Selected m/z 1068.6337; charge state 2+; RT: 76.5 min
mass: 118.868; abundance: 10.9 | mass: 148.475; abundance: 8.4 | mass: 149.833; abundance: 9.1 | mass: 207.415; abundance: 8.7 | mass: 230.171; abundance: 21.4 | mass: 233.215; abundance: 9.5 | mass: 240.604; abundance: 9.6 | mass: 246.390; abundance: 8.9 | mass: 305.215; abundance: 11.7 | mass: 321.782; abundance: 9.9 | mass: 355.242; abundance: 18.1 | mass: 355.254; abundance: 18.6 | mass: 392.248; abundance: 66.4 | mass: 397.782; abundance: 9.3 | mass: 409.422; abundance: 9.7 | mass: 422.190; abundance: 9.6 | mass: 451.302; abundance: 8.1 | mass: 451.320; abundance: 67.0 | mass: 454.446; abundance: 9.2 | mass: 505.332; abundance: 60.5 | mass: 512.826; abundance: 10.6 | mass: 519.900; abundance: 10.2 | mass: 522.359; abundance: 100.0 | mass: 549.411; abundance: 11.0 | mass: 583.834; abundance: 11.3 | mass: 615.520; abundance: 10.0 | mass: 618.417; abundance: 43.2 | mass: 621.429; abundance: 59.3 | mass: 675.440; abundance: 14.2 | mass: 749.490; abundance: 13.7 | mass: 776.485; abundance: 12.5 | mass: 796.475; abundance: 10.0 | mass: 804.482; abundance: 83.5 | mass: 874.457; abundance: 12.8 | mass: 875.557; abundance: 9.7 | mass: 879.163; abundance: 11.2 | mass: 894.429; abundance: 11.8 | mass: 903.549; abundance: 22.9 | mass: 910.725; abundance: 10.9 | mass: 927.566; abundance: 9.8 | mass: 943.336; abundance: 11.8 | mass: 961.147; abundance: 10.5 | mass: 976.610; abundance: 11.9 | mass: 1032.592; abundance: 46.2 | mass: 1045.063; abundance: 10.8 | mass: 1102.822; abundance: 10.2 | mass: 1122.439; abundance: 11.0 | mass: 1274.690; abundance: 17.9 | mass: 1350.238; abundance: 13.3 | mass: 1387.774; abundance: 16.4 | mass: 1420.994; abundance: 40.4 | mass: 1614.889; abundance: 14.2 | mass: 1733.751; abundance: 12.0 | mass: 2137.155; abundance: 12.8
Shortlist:
#1 [TMTpro]-SLLGEVEQNLQVAK[TMTpro] (confidence 99%)
Modifications: a TMTpro tag on the N-terminus and a TMTpro tag on K14; Chemical formula: C82[13C]14H164N20[15N]4O29; Monoisotopic mass: 2135.2447 Da; Precursor mass error: +3.8 ppm; Bond coverage: 13 of 13; Protein match: Periplakin (Ppl, G5E898); Protein positions: 665-678; Protein's organism: Mus musculus; Neutral mass: 2135.253 Da; Residues whose order the peaks leave open: none
Annotated peaks: 305.215 [tag ion] | 392.248 [b1] | 451.320 [y1] | 505.332 [b2] | 522.359 [y2] | 618.417 [b3] | 621.429 [y3] | 675.440 [b4] | 749.490 [y4] | 776.485 [a5] | 804.482 [b5] | 875.557 [a6] | 903.549 [b6] | 976.610 [y6] | 1032.592 [b7] | 1274.690 [b9] | 1387.774 [b10]

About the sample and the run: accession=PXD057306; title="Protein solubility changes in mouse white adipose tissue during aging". This sample is of Mus musculus origin. Conditions of this sample: run type: fraction series; material: white adipose tissue; fraction: basic pH reverse phase fraction 40. Cleaved with trypsin. Instrument: Q Exactive HF; fragmentation: HCD.